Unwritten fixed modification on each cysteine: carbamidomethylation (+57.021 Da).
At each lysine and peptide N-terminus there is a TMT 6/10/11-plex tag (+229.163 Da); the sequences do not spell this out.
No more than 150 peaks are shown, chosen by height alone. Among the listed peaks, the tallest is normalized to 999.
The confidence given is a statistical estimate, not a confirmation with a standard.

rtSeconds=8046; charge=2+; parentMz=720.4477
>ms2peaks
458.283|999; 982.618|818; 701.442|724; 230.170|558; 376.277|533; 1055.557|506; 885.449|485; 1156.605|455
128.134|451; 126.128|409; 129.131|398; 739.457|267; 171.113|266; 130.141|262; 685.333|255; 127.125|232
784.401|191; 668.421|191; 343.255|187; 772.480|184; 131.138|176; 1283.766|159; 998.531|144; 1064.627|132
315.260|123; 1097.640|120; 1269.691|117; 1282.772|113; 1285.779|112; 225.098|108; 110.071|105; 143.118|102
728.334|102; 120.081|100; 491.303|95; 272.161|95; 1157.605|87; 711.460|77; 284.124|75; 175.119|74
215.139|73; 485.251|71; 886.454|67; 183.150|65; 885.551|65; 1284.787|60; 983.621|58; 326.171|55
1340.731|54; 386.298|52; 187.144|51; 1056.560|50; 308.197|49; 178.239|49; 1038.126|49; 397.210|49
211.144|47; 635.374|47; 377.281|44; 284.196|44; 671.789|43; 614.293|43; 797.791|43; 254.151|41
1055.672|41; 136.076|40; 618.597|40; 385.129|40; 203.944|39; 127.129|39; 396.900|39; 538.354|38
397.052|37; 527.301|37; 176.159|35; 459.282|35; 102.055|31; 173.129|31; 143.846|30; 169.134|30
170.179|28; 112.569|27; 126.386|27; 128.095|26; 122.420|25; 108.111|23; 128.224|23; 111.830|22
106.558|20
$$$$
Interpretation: IDPLAPLDK
Posterior probability: 0.99
PTMs: only the fixed ones
Elemental formula: C61[13C]8H116N12[15N]2O18
Monoisotopic mass: 1438.8801 Da
Mass error: +0.5 ppm
Bond coverage: 6 of 8
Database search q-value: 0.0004
Assigned peaks: 126.128 (tag reporter); 127.125 (tag reporter); 127.129 (tag reporter); 128.134 (tag reporter); 129.131 (tag reporter); 130.141 (tag reporter); 131.138 (tag reporter); 183.150 (PL-CO internal); 211.144 (PL internal); 230.170 (whole tag); 315.260 (a1); 326.171 (DPL internal); 343.255 (b1); 376.277 (y1); 377.281 (y1 M+1); 397.210 (DPLA internal); 458.283 (b2); 459.282 (b2 M+1); 491.303 (y2); 668.421 (b4); 701.442 (y4); 711.460 (a5); 739.457 (b5); 772.480 (y5); 982.618 (y7); 983.621 (y7 M+1); 1064.627 (b8); 1097.640 (y8)

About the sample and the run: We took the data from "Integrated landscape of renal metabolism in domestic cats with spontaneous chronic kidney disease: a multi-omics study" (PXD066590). The sample under study is from Felis catus. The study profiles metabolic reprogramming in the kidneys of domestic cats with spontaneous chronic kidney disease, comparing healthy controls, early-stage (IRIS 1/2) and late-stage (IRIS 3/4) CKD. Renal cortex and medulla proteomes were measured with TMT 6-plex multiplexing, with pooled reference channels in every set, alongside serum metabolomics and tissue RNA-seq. The sample: material: kidney medulla. enzyme=trypsin. Instrument used: Orbitrap Fusion Lumos.